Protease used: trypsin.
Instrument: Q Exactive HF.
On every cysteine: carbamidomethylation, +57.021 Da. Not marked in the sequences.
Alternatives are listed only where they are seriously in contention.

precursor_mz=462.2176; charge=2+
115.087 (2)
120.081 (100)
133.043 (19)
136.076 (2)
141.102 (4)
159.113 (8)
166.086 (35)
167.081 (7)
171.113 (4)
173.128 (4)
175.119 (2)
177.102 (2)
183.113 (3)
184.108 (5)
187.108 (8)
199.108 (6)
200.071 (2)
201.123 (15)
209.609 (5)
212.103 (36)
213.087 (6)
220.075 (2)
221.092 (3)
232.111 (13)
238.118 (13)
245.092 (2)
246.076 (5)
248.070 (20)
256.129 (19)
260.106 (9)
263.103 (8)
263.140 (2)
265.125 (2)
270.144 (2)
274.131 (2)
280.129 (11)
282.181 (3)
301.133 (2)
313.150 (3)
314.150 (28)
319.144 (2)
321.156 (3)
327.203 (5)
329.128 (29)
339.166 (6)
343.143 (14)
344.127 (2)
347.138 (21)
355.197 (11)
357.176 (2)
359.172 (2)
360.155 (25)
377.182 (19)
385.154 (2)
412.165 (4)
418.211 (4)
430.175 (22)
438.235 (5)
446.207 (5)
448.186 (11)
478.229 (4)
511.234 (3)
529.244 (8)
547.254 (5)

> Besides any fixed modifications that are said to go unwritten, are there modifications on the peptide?
None to report.

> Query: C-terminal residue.
Phenylalanine [F].

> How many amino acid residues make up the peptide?
Length: 8 residues.

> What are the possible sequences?
VSCVTPNF (0.99)

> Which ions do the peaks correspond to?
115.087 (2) unassigned
120.081 (100) immonium F
133.043 (19) immonium C(cam)
136.076 (2) unassigned
141.102 (4) unassigned
159.113 (8) a2
166.086 (35) y1
167.081 (7) unassigned
171.113 (4) int. TP-CO
173.128 (4) int. VT-CO
175.119 (2) unassigned
177.102 (2) unassigned
183.113 (3) int. VT-H2O
184.108 (5) int. PN-CO
187.108 (8) b2
199.108 (6) int. TP
200.071 (2) unassigned
201.123 (15) int. VT
209.609 (5) unassigned
212.103 (36) int. PN
213.087 (6) unassigned
220.075 (2) int. SC-CO
221.092 (3) unassigned
232.111 (13) int. CV-CO
238.118 (13) unassigned
245.092 (2) unassigned
246.076 (5) unassigned
248.070 (20) int. SC
256.129 (19) unassigned
260.106 (9) int. CV
263.103 (8) y2-NH3
263.140 (2) unassigned
265.125 (2) unassigned
270.144 (2) unassigned
274.131 (2) unassigned
280.129 (11) y2
282.181 (3) unassigned
301.133 (2) unassigned
313.150 (3) int. TPN
314.150 (28) unassigned
319.144 (2) a3
321.156 (3) unassigned
327.203 (5) unassigned
329.128 (29) b3-H2O
339.166 (6) unassigned
343.143 (14) unassigned
344.127 (2) unassigned
347.138 (21) b3
355.197 (11) unassigned
357.176 (2) unassigned
359.172 (2) y3-H2O
360.155 (25) y3-NH3
377.182 (19) y3
385.154 (2) unassigned
412.165 (4) unassigned
418.211 (4) a4
430.175 (22) unassigned
438.235 (5) unassigned
446.207 (5) b4
448.186 (11) int. SCVT
478.229 (4) y4
511.234 (3) unassigned
529.244 (8) b5-H2O
547.254 (5) b5

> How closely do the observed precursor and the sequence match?
Referenced to the computed m/z of 462.2182, the error is -1.3 ppm.

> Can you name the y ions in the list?
y1, y2, y3 and y4.